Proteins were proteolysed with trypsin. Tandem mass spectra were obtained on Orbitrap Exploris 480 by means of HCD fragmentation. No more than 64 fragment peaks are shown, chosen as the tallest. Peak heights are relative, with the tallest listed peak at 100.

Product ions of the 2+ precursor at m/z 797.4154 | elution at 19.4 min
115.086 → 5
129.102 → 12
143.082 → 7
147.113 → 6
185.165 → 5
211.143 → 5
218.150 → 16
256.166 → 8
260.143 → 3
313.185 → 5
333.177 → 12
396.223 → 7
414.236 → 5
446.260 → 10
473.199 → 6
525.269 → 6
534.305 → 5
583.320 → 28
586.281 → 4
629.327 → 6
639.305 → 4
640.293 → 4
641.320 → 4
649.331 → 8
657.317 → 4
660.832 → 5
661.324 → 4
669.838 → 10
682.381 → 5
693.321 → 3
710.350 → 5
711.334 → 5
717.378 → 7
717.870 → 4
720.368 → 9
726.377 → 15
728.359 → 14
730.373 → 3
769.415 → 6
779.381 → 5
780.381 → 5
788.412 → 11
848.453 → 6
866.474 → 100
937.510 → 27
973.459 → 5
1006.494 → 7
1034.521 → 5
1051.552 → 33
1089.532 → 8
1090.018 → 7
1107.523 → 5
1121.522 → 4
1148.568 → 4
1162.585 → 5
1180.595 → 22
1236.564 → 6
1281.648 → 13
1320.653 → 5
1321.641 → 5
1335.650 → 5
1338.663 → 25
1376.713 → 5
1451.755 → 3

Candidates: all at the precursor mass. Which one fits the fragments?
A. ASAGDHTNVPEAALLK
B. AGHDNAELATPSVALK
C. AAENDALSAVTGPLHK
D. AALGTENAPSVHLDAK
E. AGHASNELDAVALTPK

Answer: D
Matched b and y ions by option: 1 for A, 1 for B, 4 for C, 23 for D and 2 for E.

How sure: high
Matched peaks: 866.474 = y(8); 1051.552 = y(10); 583.320 = y(5); 937.510 = y(9); 1338.663 = y(13); 1180.595 = y(11); 218.150 = y(2); 726.377 = y(14)++; 728.359 = b(8); 1281.648 = y(12); 333.177 = y(3); 129.102 = y(1)-H2O; 788.412 = parent-H2O++; 446.260 = y(4); 669.838 = y(13)++; 649.331 = internal PSVHLD; 256.166 = b(3); 143.082 = b(2); 396.223 = b(5)-H2O; 717.378 = y(14)-H2O++; 525.269 = b(6)-H2O; 147.113 = y(1); 769.415 = y(7); 629.327 = a(7); 313.185 = b(4); 710.350 = b(8)-H2O; 1162.585 = y(11)-H2O; 711.334 = b(8)-NH3; 534.305 = internal PSVHL; 1321.641 = y(13)-NH3; 115.086 = a(2); 1320.653 = y(13)-H2O; 414.236 = b(5); 660.832 = y(13)-H2O++; 1034.521 = y(10)-NH3; 639.305 = b(7)-H2O; 717.870 = y(14)-NH3++; 641.320 = y(12)++; 640.293 = b(7)-NH3; 661.324 = y(13)-NH3++; 1148.568 = b(12); 657.317 = b(7); 1451.755 = y(14)